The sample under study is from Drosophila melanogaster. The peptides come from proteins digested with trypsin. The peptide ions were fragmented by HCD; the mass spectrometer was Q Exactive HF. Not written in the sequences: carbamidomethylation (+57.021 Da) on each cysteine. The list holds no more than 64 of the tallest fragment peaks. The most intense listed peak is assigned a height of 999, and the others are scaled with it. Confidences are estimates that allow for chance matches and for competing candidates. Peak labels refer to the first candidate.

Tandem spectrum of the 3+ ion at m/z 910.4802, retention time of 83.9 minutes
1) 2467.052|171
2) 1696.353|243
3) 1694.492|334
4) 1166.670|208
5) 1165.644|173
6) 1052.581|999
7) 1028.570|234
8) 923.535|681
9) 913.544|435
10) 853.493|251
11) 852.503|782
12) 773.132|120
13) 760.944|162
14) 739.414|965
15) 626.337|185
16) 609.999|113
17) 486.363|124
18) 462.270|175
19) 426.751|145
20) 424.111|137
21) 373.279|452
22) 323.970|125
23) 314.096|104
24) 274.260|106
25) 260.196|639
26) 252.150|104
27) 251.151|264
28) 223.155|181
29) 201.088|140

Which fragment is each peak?
260.20 -> y2 | 373.28 -> y3 | 486.36 -> y4 | 913.54 -> y8 | 1028.57 -> y9 | 251.15 -> b2 | 626.34 -> b5 | 739.41 -> b6 | 852.50 -> b7 | 426.75 -> b7²⁺ | 923.54 -> b8 | 462.27 -> b8²⁺ | 1052.58 -> b9 | 1165.64 -> b10 | 223.16 -> a2 | 201.09 -> internal AE

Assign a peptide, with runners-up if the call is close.
HLLDFLLAELGTSGSM(ox)DGNQQLIIK
Assignment confidence: 99%

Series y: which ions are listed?
y2, y3, y4, y8 and y9.

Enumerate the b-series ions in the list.
b2, b5, b6, b7, b8, b9 and b10.

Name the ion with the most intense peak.
m/z 1052.581 = b9; the first 9 residues (HLLDFLLAE), charge 1+.